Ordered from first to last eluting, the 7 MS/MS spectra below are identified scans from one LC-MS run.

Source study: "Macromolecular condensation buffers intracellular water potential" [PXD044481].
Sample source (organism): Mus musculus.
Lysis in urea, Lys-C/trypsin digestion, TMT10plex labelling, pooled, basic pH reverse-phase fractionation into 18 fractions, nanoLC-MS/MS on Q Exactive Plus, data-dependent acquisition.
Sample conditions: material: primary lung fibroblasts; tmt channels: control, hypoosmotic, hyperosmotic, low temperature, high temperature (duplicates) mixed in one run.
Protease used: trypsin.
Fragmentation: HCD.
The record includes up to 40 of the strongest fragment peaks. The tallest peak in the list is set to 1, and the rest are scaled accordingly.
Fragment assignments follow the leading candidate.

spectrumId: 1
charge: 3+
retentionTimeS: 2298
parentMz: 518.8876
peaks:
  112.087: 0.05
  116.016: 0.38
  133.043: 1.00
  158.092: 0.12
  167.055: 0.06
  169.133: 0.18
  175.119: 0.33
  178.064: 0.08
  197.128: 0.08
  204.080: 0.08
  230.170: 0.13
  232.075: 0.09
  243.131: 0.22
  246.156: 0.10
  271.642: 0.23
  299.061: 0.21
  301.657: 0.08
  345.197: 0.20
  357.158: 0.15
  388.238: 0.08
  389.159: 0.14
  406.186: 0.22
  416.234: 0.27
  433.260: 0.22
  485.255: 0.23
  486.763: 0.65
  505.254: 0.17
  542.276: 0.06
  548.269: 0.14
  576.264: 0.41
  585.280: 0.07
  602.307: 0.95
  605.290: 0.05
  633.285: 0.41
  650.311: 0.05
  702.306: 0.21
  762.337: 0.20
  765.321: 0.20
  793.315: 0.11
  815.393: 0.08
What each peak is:
175.119 → y1 +R
246.156 → y2 +A
406.186 → y3 +C(cam)
505.254 → y4 +V
602.307 → y5 +P
301.657 → y5^2+
762.337 → y6 +C(cam)
345.197 → b1 +(tmt)-D
416.234 → b2 +A
576.264 → b3 +C(cam)
633.285 → b4 +G
793.315 → b5 +C(cam)
158.092 → y1-17
389.159 → y3-17
585.280 → y5-17
388.238 → a2
548.269 → a3
605.290 → a4
765.321 → a5
169.133 → internal-PV-28
197.128 → internal-PV
204.080 → internal-AC(cam)-28
232.075 → internal-AC(cam)
357.158 → internal-C(cam)PV
112.087 → R-17 immonium
133.043 → C(cam) immonium
230.170 → whole tag
First choice: (tmt)-DAC(cam)GC(cam)C(cam)PVC(cam)AR
How sure: 99%
Lower-ranked matches: -
Modifications: a TMT 6/10/11-plex tag on the N-terminus, carbamidomethylation on C3, carbamidomethylation on C5, carbamidomethylation on C6 and carbamidomethylation on C9 | Calculated mass: 1553.6410 Da | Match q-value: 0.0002 | Residues whose order the peaks leave open: none

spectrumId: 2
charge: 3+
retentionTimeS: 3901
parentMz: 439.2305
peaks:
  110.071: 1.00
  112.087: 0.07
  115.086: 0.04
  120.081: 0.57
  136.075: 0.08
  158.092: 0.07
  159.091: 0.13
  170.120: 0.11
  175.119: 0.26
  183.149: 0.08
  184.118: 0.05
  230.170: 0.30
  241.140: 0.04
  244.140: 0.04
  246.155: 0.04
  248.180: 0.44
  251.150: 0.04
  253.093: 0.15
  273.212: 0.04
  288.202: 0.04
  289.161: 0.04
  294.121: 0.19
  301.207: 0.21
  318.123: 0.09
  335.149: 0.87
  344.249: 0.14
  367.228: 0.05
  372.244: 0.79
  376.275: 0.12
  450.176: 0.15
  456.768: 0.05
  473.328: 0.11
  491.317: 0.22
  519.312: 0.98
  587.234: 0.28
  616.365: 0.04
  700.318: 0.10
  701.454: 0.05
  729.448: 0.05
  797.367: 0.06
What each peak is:
175.119 → y1 +R
335.149 → y2 +C(cam)
450.176 → y3 +D
587.234 → y4 +H
294.121 → y4^2+
700.318 → y5 +L
797.367 → y6 +P
301.207 → b1 +(tmt)-A
372.244 → b2 +A
519.312 → b3 +F
616.365 → b4 +P
729.448 → b5 +L
158.092 → y1-17
318.123 → y2-17
273.212 → a1
344.249 → a2
491.317 → a3
701.454 → a5
251.150 → internal-LH
253.093 → internal-HD
110.071 → H immonium
112.087 → R-17 immonium
120.081 → F immonium
230.170 → whole tag
First choice: (tmt)-AAFPLHDC(cam)R
How sure: 99%
Lower-ranked matches: -
Modifications: a TMT 6/10/11-plex tag on the N-terminus and carbamidomethylation on C8 | Calculated mass: 1314.6706 Da | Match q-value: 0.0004 | Residues whose order the peaks leave open: none

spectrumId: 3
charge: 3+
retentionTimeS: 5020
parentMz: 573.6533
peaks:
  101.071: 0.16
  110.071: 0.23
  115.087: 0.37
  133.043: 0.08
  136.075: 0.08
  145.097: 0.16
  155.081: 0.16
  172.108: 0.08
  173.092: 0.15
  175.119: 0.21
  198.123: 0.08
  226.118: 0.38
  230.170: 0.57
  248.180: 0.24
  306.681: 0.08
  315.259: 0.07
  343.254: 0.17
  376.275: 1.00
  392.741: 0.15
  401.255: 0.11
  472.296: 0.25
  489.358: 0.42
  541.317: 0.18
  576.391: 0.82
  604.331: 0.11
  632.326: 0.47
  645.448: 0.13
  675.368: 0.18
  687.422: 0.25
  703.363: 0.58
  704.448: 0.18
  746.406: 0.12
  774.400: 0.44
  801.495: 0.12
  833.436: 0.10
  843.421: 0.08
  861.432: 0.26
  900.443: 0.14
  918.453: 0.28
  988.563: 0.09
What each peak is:
376.275 → y1 +K(tmt)
489.358 → y2 +L
576.391 → y3 +S
704.448 → y4 +Q
801.495 → y5 +P
401.255 → y5^2+
343.254 → b1 +(tmt)-L
472.296 → b2 +E
632.326 → b3 +C(cam)
703.363 → b4 +A
774.400 → b5 +A
861.432 → b6 +S
918.453 → b7 +G
687.422 → y4-17
392.741 → y5-17^2+
843.421 → b6-18
900.443 → b7-18
315.259 → a1
604.331 → a3
675.368 → a4
746.406 → a5
833.436 → a6
155.081 → internal-GP
198.123 → internal-PQ-28
226.118 → internal-PQ
101.071 → Q immonium
133.043 → C(cam) immonium
230.170 → whole tag
First choice: (tmt)-LEC(cam)AASGPQSLK(tmt)
How sure: 99%
Lower-ranked matches: -
Modifications: a TMT 6/10/11-plex tag on the N-terminus, carbamidomethylation on C3 and a TMT 6/10/11-plex tag on K12 | Calculated mass: 1717.9439 Da | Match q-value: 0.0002 | Residues whose order the peaks leave open: none

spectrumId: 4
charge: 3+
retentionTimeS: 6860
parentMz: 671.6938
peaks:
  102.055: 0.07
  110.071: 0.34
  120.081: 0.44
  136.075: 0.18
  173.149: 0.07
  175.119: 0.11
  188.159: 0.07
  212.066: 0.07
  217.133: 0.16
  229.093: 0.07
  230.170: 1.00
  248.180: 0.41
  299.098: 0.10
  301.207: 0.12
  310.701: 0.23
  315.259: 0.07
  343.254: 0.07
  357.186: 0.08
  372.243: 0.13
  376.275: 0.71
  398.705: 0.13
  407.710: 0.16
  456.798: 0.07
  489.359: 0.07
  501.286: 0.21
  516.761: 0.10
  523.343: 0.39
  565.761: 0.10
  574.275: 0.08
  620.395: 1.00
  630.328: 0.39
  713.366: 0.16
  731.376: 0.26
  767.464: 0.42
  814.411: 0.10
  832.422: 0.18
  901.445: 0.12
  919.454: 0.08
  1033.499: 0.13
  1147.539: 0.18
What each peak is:
376.275 → y1 +K(tmt)
523.343 → y2 +F
620.395 → y3 +P
310.701 → y3^2+
767.464 → y4 +F
301.207 → b1 +(tmt)-A
372.243 → b2 +A
501.286 → b3 +E
630.328 → b4 +E
731.376 → b5 +T
832.422 → b6 +T
919.454 → b7 +S
1033.499 → b8 +N
1147.539 → b9 +N
713.366 → b5-18
814.411 → b6-18
901.445 → b7-18
229.093 → internal-NN
102.055 → E immonium
120.081 → F immonium
230.170 → whole tag
First choice: (tmt)-AAEETTSNNVFPFK(tmt)
How sure: 99%
Lower-ranked matches: -
Modifications: a TMT 6/10/11-plex tag on the N-terminus and a TMT 6/10/11-plex tag on K14 | Calculated mass: 2012.0621 Da | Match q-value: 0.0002 | Residues whose order the peaks leave open: none

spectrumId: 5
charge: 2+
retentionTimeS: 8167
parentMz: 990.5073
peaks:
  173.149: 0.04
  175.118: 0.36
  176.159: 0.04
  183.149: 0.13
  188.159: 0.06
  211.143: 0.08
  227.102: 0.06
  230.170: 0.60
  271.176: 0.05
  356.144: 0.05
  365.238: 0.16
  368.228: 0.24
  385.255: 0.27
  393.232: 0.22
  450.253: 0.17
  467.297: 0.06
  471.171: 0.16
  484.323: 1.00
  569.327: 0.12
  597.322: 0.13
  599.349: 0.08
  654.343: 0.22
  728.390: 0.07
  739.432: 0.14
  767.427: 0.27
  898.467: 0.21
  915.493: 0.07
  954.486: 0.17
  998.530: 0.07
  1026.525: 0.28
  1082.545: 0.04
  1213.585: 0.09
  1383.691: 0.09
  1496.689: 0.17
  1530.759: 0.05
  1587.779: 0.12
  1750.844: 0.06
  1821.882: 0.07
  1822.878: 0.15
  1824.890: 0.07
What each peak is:
175.118 → y1 +R
385.255 → y3 +PI
484.323 → y4 +V
599.349 → y5 +D
728.390 → y6 +E
954.486 → y8 +PE
1082.545 → y9 +Q
1213.585 → y10 +M
1383.691 → y12 +GL
1530.759 → y13 +F
1587.779 → y14 +G
393.232 → b1 +(tmt)-Y
450.253 → b2 +G
597.322 → b3 +F
654.343 → b4 +G
767.427 → b5 +L
898.467 → b6 +M
1026.525 → b7 +Q
1496.689 → b11
271.176 → y2-17
368.228 → y3-17
467.297 → y4-17
365.238 → a1
569.327 → a3
739.432 → a5
998.530 → a7
183.149 → internal-PI-28
211.143 → internal-PI
227.102 → internal-PE
356.144 → internal-PEE
471.171 → internal-PEED
230.170 → whole tag
First choice: (tmt)-YGFGLMQPEEDVPIR
How sure: 99%
Lower-ranked matches: -
Modifications: a TMT 6/10/11-plex tag on the N-terminus | Calculated mass: 1979.0025 Da | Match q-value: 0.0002 | Residues whose order the peaks leave open: P8-E9, P13-I14

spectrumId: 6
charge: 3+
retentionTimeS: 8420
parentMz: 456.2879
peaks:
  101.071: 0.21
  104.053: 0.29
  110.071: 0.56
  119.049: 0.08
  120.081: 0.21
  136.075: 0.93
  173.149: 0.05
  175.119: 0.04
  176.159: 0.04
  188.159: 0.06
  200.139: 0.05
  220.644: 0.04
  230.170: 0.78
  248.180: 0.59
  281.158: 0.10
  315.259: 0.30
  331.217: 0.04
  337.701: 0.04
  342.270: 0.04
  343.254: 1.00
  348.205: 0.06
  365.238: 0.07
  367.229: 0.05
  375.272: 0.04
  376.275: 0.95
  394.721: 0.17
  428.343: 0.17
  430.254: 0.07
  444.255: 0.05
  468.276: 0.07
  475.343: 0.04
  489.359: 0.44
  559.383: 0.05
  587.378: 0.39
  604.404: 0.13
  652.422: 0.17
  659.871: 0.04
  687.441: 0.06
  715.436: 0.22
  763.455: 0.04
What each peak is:
376.275 → y1 +K(tmt)
489.359 → y2 +L
652.422 → y3 +Y
343.254 → b1 +(tmt)-L
587.378 → b3 +IM
715.436 → b4 +Q
763.455 → y4-17
315.259 → a1
428.343 → a2
559.383 → a3
687.441 → a4
101.071 → Q immonium
104.053 → M immonium
136.075 → Y immonium
230.170 → whole tag
First choice: (tmt)-LIMQYLK(tmt)
How sure: 98%
Lower-ranked matches: -
Modifications: a TMT 6/10/11-plex tag on the N-terminus and a TMT 6/10/11-plex tag on K7 | Calculated mass: 1365.8460 Da | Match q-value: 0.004 | Residues whose order the peaks leave open: I2-M3

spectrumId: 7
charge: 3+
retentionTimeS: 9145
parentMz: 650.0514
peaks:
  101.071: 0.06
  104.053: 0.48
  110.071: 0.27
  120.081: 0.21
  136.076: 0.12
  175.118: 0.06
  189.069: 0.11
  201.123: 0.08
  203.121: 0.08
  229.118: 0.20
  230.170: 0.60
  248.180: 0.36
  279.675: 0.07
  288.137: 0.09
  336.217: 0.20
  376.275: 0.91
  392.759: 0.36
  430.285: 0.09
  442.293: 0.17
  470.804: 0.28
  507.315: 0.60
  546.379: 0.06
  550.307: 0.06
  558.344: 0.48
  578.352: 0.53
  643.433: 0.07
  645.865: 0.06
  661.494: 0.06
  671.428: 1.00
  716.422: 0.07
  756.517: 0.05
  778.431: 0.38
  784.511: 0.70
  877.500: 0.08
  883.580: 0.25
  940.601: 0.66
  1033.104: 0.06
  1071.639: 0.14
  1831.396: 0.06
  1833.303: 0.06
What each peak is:
376.275 → y1 +K(tmt)
507.315 → y2 +M
578.352 → y3 +A
778.431 → y5 +EA
877.500 → y6 +V
430.285 → b2 +(tmt)-SL
558.344 → b3 +Q
671.428 → b4 +L
784.511 → b5 +L
883.580 → b6 +V
940.601 → b7 +G
1071.639 → b8 +M
643.433 → a4
756.517 → a5
189.069 → internal-GM
201.123 → internal-VE-28
229.118 → internal-VE
288.137 → internal-VGM
101.071 → Q immonium
104.053 → M immonium
230.170 → whole tag
First choice: (tmt)-SLQLLVGMVEAAMK(tmt)
How sure: 99%
Lower-ranked matches: -
Modifications: a TMT 6/10/11-plex tag on the N-terminus and a TMT 6/10/11-plex tag on K14 | Calculated mass: 1947.1303 Da | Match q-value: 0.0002 | Residues whose order the peaks leave open: S1-L2, E10-A11